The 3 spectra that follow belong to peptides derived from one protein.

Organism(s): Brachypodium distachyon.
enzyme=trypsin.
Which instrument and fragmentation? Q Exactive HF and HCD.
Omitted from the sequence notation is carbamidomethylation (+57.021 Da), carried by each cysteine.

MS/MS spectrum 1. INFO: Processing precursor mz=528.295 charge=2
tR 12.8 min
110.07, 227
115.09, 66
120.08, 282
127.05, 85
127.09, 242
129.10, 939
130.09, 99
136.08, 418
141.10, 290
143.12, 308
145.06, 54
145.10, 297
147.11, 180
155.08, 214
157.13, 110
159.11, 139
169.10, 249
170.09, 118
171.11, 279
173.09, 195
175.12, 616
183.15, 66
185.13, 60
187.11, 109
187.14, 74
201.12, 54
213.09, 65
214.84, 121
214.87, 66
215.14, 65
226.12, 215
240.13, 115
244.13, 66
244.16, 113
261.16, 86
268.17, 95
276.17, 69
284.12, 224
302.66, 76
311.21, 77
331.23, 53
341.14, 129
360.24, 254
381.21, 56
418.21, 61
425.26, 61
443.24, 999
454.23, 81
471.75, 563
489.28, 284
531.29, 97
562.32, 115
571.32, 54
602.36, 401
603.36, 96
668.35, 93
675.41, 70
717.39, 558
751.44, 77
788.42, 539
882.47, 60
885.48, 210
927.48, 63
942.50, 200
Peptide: LGPADLEGKR
Chance of being right: 99%
Identified fragments: 127.09 = GP-CO internal, 141.10 = PA-CO internal, 143.12 = a2+, 155.08 = GP internal, 169.10 = PA internal, 171.11 = b2+, 175.12 = y1+, 226.12 = GPA internal, 268.17 = b3+, 284.12 = PAD internal, 341.14 = GPAD internal, 360.24 = y3+, 443.24 = y8++, 454.23 = b5+, 471.75 = y9++, 489.28 = y4+, 602.36 = y5+, 717.39 = y6+, 788.42 = y7+, 885.48 = y8+, 942.50 = y9+

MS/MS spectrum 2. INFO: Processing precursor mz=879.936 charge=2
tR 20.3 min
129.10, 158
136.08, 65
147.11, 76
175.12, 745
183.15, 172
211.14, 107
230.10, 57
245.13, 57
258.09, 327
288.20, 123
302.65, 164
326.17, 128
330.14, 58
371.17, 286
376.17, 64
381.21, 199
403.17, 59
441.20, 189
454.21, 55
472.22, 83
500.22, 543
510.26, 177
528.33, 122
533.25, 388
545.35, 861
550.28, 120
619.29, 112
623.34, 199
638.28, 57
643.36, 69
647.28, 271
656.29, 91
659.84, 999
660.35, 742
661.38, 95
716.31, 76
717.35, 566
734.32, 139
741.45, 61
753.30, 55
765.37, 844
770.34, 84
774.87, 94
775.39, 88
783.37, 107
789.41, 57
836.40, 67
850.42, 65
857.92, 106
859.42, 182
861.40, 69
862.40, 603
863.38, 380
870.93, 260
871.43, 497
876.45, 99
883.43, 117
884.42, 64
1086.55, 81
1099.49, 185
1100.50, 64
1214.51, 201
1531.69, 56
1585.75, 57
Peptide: PLDDSQNITDDTRIR
Chance of being right: 99%
Identified fragments: 175.12 = y1+, 183.15 = a2+, 211.14 = b2+, 288.20 = y2+, 326.17 = b3+, 330.14 = SQN internal, 441.20 = b4+, 528.33 = y4-NH3+, 545.35 = y4+, 638.28 = b6-H2O+, 643.36 = y5-NH3+, 656.29 = b6+, 659.84 = y11++, 717.35 = y12++, 753.30 = b7-NH3+, 770.34 = b7+, 774.87 = y13++, 859.42 = y7-NH3+, 870.93 = p-H2O++, 871.43 = p-NH3++, 876.45 = y7+, 883.43 = b8+, 1086.55 = y9-NH3+, 1099.49 = b10+, 1214.51 = b11+, 1531.69 = y13-NH3+

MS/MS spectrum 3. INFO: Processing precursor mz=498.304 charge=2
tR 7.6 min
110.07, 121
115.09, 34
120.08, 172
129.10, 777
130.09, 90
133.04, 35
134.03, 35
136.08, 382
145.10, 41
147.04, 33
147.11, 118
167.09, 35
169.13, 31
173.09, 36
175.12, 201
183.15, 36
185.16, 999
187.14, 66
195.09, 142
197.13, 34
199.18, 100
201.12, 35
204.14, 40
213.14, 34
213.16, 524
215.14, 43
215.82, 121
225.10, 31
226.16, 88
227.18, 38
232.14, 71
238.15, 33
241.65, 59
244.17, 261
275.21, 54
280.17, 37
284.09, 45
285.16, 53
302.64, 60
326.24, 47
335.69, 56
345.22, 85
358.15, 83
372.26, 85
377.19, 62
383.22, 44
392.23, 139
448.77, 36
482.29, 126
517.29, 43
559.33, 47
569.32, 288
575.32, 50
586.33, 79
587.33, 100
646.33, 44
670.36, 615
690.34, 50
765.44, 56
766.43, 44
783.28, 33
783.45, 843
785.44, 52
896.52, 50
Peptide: VILTSHLGR
Chance of being right: 99%
Identified fragments: 110.07 = imm. H, 175.12 = y1+, 185.16 = a2+, 187.14 = LT-CO internal, 197.13 = LT-H2O internal, 199.18 = IL-CO internal, 213.16 = b2+, 215.14 = LT internal, 225.10 = SH internal, 227.18 = IL internal, 232.14 = y2+, 241.65 = y4++, 285.16 = y5++, 326.24 = b3+, 335.69 = y6++, 345.22 = y3+, 383.22 = y7-H2O++, 392.23 = y7++, 448.77 = y8++, 482.29 = y4+, 569.32 = y5+, 670.36 = y6+, 765.44 = y7-H2O+, 783.45 = y7+, 896.52 = y8+

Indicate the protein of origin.
Phosphoglycerate kinase (LOC100831948, I1HI25).

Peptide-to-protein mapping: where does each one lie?
LGPADLEGKR (83-92), PLDDSQNITDDTRIR (102-116), VILTSHLGR (132-140).

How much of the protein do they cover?
34 of its 485 residues (7%).